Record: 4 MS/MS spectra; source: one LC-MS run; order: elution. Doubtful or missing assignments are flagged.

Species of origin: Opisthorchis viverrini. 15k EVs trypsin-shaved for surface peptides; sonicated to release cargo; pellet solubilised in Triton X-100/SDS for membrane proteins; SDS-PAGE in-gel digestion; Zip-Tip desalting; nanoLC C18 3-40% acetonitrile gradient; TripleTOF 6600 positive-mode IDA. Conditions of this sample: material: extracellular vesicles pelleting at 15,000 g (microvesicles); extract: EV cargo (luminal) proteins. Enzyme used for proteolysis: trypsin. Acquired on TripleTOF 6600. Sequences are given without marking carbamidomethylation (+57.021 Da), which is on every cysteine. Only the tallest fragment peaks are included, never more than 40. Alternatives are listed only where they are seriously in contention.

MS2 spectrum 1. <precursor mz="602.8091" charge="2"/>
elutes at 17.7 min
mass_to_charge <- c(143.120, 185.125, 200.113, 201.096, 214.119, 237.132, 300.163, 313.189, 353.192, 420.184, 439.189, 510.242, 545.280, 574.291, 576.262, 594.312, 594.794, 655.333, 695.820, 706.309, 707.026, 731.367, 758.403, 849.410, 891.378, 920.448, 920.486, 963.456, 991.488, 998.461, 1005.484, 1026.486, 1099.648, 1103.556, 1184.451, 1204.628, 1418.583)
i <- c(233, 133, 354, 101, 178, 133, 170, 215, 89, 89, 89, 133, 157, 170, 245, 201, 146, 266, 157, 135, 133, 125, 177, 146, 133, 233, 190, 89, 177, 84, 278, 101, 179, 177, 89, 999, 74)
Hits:
1) AAAAAFQENVGR (80%)
Neutral mass: 1203.604 Da
Labelled peaks: 574.291: y5 | 849.410: y7 +FQ | 920.448: y8 +A | 991.488: y9 +A | 214.119: b3 +AAA

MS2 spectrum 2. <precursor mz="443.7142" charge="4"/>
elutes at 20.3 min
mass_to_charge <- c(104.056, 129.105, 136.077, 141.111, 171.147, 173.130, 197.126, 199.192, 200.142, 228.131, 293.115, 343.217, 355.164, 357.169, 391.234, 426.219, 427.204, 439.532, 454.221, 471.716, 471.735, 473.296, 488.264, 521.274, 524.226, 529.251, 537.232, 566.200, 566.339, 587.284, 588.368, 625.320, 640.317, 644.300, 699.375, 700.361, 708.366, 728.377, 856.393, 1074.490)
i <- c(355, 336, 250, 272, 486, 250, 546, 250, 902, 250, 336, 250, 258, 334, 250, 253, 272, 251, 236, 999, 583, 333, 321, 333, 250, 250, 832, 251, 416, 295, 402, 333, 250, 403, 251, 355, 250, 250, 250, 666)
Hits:
1) NLEKDVMSETHGHFK (85%)
Mods: none; Formula: C76H118N22O25S; Intensity explained: 25%; Backbone bonds with an ion: 6 of 14; Neutral mass: 1770.828 Da
Labelled peaks: 488.264: y4 | 625.320: y5 +H | 471.716: y8^2+ +SET | 644.300: y11^2+ +DVM | 228.131: b2 +NL | 699.375: b6 | 708.366: y6-H2O | 200.142: a2

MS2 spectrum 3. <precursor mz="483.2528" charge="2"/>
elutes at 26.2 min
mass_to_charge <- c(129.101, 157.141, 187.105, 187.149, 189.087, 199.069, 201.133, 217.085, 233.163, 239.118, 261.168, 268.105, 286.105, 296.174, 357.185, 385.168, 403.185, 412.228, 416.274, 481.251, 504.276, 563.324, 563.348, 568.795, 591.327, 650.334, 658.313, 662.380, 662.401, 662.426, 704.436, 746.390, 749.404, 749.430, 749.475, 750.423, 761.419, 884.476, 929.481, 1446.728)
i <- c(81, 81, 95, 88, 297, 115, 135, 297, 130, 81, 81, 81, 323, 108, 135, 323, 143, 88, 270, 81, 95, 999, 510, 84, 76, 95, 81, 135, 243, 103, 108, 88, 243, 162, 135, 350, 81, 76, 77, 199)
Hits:
1) DTSVFGALR (65%)
Neutral mass: 964.491 Da
Labelled peaks: 563.324: y5 | 662.401: y6 +V | 749.430: y7 +S | 217.085: b2 +DT | 403.185: b4 +SV | 199.069: b2-H2O | 286.105: b3-H2O | 385.168: b4-H2O | 189.087: a2

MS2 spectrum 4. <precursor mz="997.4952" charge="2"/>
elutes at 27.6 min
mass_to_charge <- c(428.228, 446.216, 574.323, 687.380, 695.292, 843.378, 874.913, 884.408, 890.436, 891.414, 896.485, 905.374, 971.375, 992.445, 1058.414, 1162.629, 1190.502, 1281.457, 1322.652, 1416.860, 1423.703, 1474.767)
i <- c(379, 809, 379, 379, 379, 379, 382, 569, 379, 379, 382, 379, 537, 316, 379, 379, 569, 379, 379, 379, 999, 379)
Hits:
1) VDENLTCSFQILKPSDK (90%)
Mods: only the fixed ones; Formula: C86H140N22O30S; Intensity explained: 30%; Backbone bonds with an ion: 5 of 16; Species: Opisthorchis viverrini; Neutral mass: 1992.976 Da
Labelled peaks: 446.216: y4 | 1162.629: y10 | 1322.652: y11 +C | 1423.703: y12 +T | 890.436: y15^2+ +ENL